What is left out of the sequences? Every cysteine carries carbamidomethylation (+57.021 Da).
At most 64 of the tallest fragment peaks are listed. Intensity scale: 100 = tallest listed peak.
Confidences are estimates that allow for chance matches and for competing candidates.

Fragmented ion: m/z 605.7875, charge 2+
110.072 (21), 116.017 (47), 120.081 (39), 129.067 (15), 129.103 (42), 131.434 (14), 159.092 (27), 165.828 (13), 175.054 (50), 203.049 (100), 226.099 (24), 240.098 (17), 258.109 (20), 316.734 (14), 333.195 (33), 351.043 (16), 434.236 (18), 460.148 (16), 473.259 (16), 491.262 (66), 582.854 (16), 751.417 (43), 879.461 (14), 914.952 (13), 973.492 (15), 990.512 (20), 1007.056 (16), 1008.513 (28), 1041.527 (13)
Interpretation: [Acetyl]-CEQFLGTWK, probability 99%
Modifications: acetylation on the N-terminus; Chemical formula: C55H79N13O16S; Theoretical neutral mass: 1209.5488 Da; Mass error: +9.6 ppm; Intensity explained: 70%; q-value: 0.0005; From protein: Fatty acid-binding protein, adipocyte-like (LOC110075876, A0ABM5GBZ5); Location: 2-10; Observed mass: 1209.560 Da
Assigned peaks:
110.072 21 ?
116.017 47 ?
120.081 39 imm F
129.067 15 ?
129.103 42 y1-H2O
131.434 14 ?
159.092 27 imm W
165.828 13 ?
175.054 50 a1
203.049 100 b1
226.099 24 ?
240.098 17 int EQ-H2O
258.109 20 int EQ
316.734 14 ?
333.195 33 y2
351.043 16 ?
434.236 18 y3
460.148 16 b3
473.259 16 y4-H2O
491.262 66 y4
582.854 16 ?
751.417 43 y6
879.461 14 y7
914.952 13 ?
973.492 15 ?
990.512 20 y8-H2O
1007.056 16 ?
1008.513 28 y8
1041.527 13 ?

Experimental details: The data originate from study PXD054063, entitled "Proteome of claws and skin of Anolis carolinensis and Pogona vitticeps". Organisms in this study: Anolis carolinensis and Pogona vitticeps. Experimental condition: material: back skin. The proteins had been digested by trypsin. Fragment spectra were generated by HCD and measured on Orbitrap Exploris 480.